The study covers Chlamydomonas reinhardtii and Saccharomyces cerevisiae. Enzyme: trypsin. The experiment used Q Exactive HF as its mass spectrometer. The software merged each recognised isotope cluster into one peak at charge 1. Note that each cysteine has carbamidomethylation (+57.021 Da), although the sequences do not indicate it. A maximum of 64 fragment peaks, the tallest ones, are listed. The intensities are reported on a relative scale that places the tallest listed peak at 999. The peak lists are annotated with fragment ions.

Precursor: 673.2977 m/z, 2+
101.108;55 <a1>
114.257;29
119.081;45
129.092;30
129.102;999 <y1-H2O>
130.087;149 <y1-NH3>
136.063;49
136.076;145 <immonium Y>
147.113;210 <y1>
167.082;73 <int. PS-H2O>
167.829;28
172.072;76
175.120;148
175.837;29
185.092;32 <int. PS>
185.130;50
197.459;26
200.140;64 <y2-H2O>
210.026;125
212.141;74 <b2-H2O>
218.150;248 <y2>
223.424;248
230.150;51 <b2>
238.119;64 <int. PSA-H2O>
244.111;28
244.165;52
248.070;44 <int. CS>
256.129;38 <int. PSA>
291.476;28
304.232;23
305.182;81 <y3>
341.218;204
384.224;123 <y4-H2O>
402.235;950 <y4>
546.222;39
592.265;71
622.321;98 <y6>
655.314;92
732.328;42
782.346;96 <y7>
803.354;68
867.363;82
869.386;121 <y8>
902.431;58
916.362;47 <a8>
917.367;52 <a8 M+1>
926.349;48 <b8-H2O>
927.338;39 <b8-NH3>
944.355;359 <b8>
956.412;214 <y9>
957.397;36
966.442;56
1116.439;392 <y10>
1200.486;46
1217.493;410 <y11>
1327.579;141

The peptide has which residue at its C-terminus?
It is lysine (K).

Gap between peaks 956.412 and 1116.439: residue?
The match is cysteine (C) with carbamidomethylation: gap 160.027, residue mass 160.031.

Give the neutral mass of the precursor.
1344.581 Da, obtained as 2 × (m/z − 1.00728).

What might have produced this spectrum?
- KTCSSCGYPSAK: 0.99

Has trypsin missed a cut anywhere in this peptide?
1 found, after K1.